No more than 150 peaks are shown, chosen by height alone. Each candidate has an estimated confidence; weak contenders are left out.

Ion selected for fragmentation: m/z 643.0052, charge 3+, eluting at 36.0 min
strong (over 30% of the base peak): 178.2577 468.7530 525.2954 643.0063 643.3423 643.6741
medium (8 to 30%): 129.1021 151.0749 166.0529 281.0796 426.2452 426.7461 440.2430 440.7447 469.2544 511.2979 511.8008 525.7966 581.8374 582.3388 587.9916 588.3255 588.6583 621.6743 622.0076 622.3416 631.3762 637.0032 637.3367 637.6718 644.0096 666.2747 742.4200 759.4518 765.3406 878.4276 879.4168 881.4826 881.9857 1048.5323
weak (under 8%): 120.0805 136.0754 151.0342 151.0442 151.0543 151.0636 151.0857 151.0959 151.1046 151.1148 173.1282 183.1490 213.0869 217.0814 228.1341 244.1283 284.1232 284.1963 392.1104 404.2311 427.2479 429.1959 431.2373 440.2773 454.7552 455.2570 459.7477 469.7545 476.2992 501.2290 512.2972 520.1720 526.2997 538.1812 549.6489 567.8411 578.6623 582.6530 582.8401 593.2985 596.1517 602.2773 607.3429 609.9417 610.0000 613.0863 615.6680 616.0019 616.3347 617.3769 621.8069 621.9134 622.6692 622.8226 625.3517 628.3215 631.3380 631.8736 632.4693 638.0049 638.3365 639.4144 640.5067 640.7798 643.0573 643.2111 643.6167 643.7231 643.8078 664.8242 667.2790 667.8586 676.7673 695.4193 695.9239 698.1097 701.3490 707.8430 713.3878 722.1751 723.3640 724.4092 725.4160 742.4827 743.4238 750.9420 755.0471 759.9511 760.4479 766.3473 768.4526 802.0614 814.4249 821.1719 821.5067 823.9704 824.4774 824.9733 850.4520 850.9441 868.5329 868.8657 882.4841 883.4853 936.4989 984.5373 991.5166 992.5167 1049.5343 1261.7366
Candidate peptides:
  GGIVRTGTHGLLVKQEDM(ox), almost certain
Chemical formula: C81H139N25O27S; Calculated monoisotopic mass: 1925.9993 Da; Error: -2.9 ppm; Share of listed intensity explained: 66%; Cleavages seen: 11 of 17; Source protein: Alpha-2-macroglobulin (A2M, P01023); Location: 503-520; Taxon: Homo sapiens; Observed mass: 1925.994 Da; Order not fixed by the main ion series: G1-I3, V4-T8
Fragment ions: 166.0529 (y(1)); 217.0814 (y(2)-CH4SO); 228.1341 (b(3)); 281.0796 (y(2)); 284.1963 (internal GLL); 392.1104 (y(3)-H2O); 431.2373 (b(9)-H2O++); 440.2430 (b(9)++); 440.7447 (b(9)++ 13C); 459.7477 (b(10)-H2O++); 468.7530 (b(10)++); 469.2544 (b(10)++ 13C); 469.7545 (b(10)++ 13C2); 501.2290 (internal KQED); 520.1720 (y(4)-H2O); 525.2954 (b(11)++); 525.7966 (b(11)++ 13C); 526.2997 (b(11)++ 13C2); 538.1812 (y(4)); 581.8374 (b(12)++); 582.3388 (b(12)++ 13C); 582.8401 (b(12)++ 13C2); 593.2985 (y(10)++); 602.2773 (y(5)-CH4SO); 621.6743 (parent-CH4SO+++); 622.0076 (parent-CH4SO+++ 13C); 622.3416 (parent-CH4SO+++ 13C2); 631.3762 (b(13)++); 631.8736 (b(13)++ 13C); 637.0032 (parent-H2O+++); 637.3367 (parent-NH3+++); 637.6718 (parent-NH3+++ 13C); 638.0049 (parent-NH3+++ 13C2); 638.3365 (parent-NH3+++ 13C3); 643.0063 (parent+++); 643.3423 (parent+++ 13C); 643.6741 (parent+++ 13C2); 644.0096 (parent+++ 13C3); 666.2747 (y(5)); 667.2790 (y(5) 13C); 695.4193 (b(14)++); 701.3490 (y(6)-CH4SO); 724.4092 (b(8)-H2O); 725.4160 (b(8)-H2O 13C); 742.4200 (b(8)); 743.4238 (b(8) 13C); 750.9420 (b(15)-NH3++); 759.4518 (b(15)++); 759.9511 (b(15)++ 13C); 760.4479 (b(15)++ 13C2); 765.3406 (y(6)); 766.3473 (y(6) 13C); 814.4249 (y(7)-CH4SO); 823.9704 (b(16)++); 824.4774 (b(16)++ 13C); 824.9733 (b(16)++ 13C2); 878.4276 (y(7)); 881.4826 (b(17)++); 881.9857 (b(17)++ 13C); 882.4841 (b(17)++ 13C2); 936.4989 (b(10)); 984.5373 (y(9)-CH4SO); 991.5166 (y(8)); 992.5167 (y(8) 13C); 1048.5323 (y(9)); 1049.5343 (y(9) 13C); 1261.7366 (b(13))

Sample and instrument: The biological material was derived from Homo sapiens. Sample conditions: material: brain tumor tissue; clinical group: medulloblastoma; extract: HLA class II immunoprecipitation (Tü39 and L243). The workflow contained no protease digestion step. Mass spectrometer Orbitrap Fusion Lumos, fragmentation HCD.